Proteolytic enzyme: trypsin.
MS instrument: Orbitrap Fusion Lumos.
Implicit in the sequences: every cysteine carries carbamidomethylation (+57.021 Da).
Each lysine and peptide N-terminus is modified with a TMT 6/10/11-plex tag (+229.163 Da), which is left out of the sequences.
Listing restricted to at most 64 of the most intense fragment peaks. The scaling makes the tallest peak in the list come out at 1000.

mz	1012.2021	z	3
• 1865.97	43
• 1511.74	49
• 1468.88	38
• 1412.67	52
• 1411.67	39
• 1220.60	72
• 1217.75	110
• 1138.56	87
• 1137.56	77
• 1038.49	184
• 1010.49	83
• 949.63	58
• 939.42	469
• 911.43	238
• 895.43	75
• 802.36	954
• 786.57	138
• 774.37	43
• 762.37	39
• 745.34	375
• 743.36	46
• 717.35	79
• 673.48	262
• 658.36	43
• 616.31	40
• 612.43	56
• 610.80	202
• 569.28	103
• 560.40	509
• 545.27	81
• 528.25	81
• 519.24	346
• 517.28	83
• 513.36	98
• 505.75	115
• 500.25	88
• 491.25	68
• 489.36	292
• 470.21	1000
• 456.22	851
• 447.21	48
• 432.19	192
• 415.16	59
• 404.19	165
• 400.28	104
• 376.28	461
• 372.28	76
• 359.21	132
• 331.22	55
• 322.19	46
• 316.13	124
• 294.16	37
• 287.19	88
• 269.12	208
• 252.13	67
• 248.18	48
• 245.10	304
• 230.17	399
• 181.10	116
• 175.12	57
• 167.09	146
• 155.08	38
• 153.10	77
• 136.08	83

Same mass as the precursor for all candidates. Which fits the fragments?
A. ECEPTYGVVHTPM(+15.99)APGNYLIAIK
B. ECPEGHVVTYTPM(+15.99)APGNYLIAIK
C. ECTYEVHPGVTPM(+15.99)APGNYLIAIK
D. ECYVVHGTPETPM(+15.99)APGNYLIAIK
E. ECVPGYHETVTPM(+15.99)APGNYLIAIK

The answer is B. Matched b and y ions by option: 10 for A, 16 for B, 9 for C, 9 for D and 9 for E.

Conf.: very strong, 99%
Ion assignments: immonium Y at 136.08, int. PG at 155.08, intact tag at 230.17, int. PM(+15.99) at 245.10, int. PGN at 269.12, int. GHV at 294.16, int. PM(+15.99)A at 316.13, a1 at 331.22, b1 at 359.21, y1 at 376.28, int. PGNY at 432.19, b6++ at 470.21, y2 at 489.36, a2 at 491.25, b2 at 519.24, int. PGNYL at 545.27, y3 at 560.40, b8++ at 569.28, b9-H2O++ at 610.80, int. PGNYLI at 658.36, y4 at 673.48, a4 at 717.35, b4 at 745.34, a5 at 774.37, y5 at 786.57, b5 at 802.36, a6 at 911.43, b6 at 939.42, y6 at 949.63, a7 at 1010.49, b7 at 1038.49, b8 at 1137.56, b8 isotope at 1138.56, y9 at 1217.75, b9-H2O at 1220.60, y12-CH4SO at 1468.88